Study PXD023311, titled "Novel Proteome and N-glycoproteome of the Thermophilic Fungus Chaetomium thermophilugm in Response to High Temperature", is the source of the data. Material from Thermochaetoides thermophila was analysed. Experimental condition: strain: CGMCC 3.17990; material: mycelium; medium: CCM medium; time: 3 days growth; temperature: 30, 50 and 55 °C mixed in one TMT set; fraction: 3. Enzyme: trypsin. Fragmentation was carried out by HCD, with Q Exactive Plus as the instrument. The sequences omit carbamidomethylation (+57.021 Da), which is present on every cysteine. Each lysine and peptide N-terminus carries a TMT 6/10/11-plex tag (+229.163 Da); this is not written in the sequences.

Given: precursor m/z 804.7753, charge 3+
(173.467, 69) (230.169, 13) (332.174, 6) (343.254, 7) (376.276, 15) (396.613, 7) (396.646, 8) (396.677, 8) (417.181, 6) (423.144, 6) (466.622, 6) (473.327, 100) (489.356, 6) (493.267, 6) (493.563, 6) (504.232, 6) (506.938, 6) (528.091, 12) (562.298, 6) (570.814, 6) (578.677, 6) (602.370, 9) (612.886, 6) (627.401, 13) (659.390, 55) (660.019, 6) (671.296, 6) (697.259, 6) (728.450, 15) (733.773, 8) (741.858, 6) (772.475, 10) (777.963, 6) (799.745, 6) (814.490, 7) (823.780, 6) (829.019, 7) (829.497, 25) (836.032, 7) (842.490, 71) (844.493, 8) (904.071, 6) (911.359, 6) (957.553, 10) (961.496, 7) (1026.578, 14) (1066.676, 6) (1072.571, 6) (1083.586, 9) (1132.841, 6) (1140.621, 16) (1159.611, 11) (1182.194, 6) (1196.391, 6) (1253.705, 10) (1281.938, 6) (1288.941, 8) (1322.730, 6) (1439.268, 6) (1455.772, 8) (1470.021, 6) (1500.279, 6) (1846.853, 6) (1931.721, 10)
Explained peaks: 376.276 is y1 +K, 473.327 is y2 +P, 602.370 is y3 +E, 659.390 is y4 +G, 772.475 is y5 +L, 829.497 is y6 +G, 957.553 is y8 +GA, 1072.571 is y9 +D, 1159.611 is y10 +S, 343.254 is b1 +L, 627.401 is b4 +QGV, 728.450 is b5 +T, 842.490 is b6 +N, 1026.578 is b8 +PS, 1083.586 is b9 +G, 1140.621 is b10 +G, 1253.705 is b11 +L, 1455.772 is b13 +SD, 1322.730 is b12-H2O, 230.169 is whole tag
Call: LQGVTNPSGGLSDGAGLGEPK
Chance of being right: 99%
Could also be: none close
Calculated mass: 2411.3062 Da | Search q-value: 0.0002 | Protein match: Glucoamylase (CTHT_0002240, G0RZA2) | Location: 155-175